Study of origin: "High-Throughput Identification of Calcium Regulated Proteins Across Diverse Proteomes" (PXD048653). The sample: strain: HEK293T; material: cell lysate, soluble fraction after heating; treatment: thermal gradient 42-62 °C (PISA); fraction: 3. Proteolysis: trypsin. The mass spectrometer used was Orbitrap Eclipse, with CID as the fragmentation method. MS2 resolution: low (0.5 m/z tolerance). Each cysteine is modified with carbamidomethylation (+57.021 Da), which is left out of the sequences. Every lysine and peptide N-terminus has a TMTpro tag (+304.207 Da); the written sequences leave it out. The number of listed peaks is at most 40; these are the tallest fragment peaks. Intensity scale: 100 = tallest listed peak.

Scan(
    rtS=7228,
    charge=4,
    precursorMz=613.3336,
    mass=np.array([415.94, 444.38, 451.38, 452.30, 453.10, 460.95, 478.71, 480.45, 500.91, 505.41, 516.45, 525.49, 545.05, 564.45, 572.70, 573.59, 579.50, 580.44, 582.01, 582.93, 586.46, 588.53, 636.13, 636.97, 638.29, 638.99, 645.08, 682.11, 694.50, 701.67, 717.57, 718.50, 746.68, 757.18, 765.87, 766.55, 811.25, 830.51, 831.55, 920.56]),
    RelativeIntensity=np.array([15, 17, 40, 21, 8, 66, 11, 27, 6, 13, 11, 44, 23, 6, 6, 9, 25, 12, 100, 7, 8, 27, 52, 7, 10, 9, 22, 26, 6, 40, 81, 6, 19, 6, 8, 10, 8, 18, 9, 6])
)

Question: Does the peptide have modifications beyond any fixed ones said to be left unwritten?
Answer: No, there is none to report.

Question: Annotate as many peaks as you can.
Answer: y1 at 451.38; y5++ at 460.95; b2 at 505.41; y6++ at 525.49; b8-H2O++ at 579.50; y2 at 580.44; y7++ at 582.01; b8++ at 588.53; b9-H2O++ at 636.13; y8++ at 638.29; b9++ at 645.08; y9++ at 682.11; y3 at 694.50; b10++ at 701.67; b4 at 717.57; b4 13C at 718.50; y10++ at 746.68; b11-H2O++ at 757.18; b11++ at 765.87; y11++ at 811.25; b5 at 830.51; b5 13C at 831.55; y5 at 920.56

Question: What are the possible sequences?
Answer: VTPDIEESLLEPENEK [99%]

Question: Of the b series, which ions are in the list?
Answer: b2, b4, b5, b8, b9, b10 and b11.